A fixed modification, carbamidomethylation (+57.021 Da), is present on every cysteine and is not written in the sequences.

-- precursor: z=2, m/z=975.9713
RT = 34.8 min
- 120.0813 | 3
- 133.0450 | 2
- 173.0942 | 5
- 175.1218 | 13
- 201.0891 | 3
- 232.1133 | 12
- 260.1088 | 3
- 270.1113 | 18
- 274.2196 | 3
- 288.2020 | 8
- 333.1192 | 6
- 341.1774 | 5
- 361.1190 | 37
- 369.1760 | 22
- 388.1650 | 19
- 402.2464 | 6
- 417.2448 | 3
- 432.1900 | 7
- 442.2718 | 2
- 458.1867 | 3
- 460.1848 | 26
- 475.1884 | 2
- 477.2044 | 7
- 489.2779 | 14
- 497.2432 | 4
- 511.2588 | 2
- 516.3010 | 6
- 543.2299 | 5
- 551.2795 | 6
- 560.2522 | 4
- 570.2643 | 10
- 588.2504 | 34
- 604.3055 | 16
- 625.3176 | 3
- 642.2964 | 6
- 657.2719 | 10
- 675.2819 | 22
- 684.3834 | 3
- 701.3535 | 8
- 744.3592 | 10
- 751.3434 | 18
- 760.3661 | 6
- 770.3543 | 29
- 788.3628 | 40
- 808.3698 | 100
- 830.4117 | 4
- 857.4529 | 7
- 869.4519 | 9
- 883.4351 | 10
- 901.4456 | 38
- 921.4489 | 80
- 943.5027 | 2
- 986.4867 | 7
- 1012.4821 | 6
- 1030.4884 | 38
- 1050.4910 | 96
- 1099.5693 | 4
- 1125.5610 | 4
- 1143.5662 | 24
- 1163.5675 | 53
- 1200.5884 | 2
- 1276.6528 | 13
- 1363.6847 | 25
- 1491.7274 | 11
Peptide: AECVQSLLELGM(+15.99)DSNLR
Match confidence: 0.99
Share of listed intensity explained: 86% | Cleavages seen: 15 of 16 | Protein: Ankyrin repeat domain-containing protein 55 (ANKRD55, Q3KP44) | Precursor neutral mass: 1949.928 Da | Order taken from the database: A1-E2
Peak identities:
  173.0942 a2
  175.1218 y1
  201.0891 b2
  232.1133 int CV-28
  260.1088 int CV
  288.2020 y2
  333.1192 a3
  361.1190 b3
  388.1650 int CVQ
  402.2464 y3
  432.1900 a4
  460.1848 b4
  489.2779 y4
  560.2522 a5
  588.2504 b5
  604.3055 y5
  657.2719 b6-18
  675.2819 b6
  744.3592 y7-64
  751.3434 y6
  760.3661 a7
  770.3543 b7-18
  788.3628 b7
  808.3698 y7
  857.4529 y8-64
  883.4351 b8-18
  901.4456 b8
  921.4489 y8
  986.4867 y9-64
  1012.4821 b9-18
  1030.4884 b9
  1050.4910 y9
  1099.5693 y10-64
  1125.5610 b10-18
  1143.5662 b10
  1163.5675 y10
  1200.5884 b11
  1276.6528 y11
  1363.6847 y12
  1491.7274 y13

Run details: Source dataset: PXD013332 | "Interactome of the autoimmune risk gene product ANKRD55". The sample was taken from Homo sapiens. Experimental condition: strain: HEK293; material: cells; genotype: overexpression of FLAG-ANKRD55 isoform 001; extract: total protein extract, FLAG immunoprecipitate; method: nanoLC-MS/MS, LTQ Orbitrap XL, DDA CID. Cleavage enzyme: trypsin. Fragmentation technique: CID.